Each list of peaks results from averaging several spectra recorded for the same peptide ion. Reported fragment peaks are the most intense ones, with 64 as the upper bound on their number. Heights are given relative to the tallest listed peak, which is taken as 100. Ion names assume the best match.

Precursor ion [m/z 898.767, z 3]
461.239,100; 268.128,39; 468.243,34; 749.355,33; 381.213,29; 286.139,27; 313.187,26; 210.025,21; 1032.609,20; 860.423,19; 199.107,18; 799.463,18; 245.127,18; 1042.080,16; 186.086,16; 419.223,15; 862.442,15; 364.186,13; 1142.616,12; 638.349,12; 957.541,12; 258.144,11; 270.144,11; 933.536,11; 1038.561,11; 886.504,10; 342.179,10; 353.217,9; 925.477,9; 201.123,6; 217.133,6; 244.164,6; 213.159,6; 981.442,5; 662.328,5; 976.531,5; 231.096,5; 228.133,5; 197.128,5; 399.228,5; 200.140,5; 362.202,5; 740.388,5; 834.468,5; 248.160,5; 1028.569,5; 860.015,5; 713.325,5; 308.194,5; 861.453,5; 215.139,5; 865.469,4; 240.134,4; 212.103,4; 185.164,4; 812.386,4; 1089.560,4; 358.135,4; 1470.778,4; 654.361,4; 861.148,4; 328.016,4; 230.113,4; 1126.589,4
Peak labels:
* 248.160 = y2 +TK
* 362.202 = y3 +N
* 419.223 = y4 +G
* 662.328 = y6 +GW
* 749.355 = y7 +S
* 862.442 = y8 +I
* 199.107 = b2 +[Formyl]-VA
* 286.139 = b3 +S
* 268.128 = b3-H2O
* 381.213 = b4-H2O
* 468.243 = b5-H2O
* 258.144 = a3
* 212.103 = internal ASA-H2O
* 230.113 = internal ASA
* 399.228 = internal SLPT
Ranking:
1. [Formyl]-VASISLPTSC[Carbamidomethyl]ASAGTQC[Carbamidomethyl]LISGWGNTK	90%
Modifications: formylation on the N-terminus, carbamidomethylation on C10 and carbamidomethylation on C17
Monoisotopic mass: 2693.2789 Da
Share of listed intensity explained: 33%
Backbone bonds with an ion: 8 of 25
Order not fixed by the main ion series: V1-A2, I4-L18, G21-W22, T25-K26

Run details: The sample originates from Escherichia coli. Which fragmentation method? HCD.